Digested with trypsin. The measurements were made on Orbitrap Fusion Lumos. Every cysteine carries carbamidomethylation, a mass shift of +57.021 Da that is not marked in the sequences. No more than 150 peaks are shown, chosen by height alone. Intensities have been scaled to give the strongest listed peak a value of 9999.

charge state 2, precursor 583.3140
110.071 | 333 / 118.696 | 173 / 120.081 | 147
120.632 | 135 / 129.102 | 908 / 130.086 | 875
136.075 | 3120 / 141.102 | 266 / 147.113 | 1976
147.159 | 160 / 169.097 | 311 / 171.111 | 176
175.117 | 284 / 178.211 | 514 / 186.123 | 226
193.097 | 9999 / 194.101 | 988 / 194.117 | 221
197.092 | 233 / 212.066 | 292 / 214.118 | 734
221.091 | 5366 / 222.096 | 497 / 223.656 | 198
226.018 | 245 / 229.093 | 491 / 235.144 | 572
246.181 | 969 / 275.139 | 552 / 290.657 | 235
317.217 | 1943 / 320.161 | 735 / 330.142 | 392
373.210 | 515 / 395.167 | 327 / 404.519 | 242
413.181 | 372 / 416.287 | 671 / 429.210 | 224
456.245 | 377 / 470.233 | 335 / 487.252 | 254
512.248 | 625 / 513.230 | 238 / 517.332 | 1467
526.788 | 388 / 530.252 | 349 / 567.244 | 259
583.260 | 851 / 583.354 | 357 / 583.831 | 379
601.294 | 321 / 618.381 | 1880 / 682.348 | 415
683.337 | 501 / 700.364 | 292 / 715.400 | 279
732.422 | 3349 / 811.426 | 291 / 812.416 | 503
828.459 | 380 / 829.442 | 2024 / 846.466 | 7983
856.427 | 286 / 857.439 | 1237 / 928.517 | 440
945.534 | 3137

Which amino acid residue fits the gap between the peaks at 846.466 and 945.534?
That is a gap of 99.068, so it matches valine (V) (residue mass 99.068).

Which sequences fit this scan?
GYVNNTTVAVK
Match confidence: 0.99

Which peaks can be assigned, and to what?
147.113 is y1; 246.181 is y2; 317.217 is y3; 416.287 is y4; 517.332 is y5; 618.381 is y6; 732.422 is y7; 846.466 is y8; 945.534 is y9; 221.091 is b2; 320.161 is b3; 129.102 is y1-H2O; 130.086 is y1-NH3; 715.400 is y7-NH3; 828.459 is y8-H2O; 829.442 is y8-NH3; 928.517 is y9-NH3; 193.097 is a2; 171.111 is internal-VA; 186.123 is internal-VN-CO; 214.118 is internal-VN; 229.093 is internal-NN; 330.142 is internal-NNT; 373.210 is internal-TTVA; 429.210 is internal-VNNT; 136.075 is imm. Y; 194.101 is a2 isotope; 222.096 is b2 isotope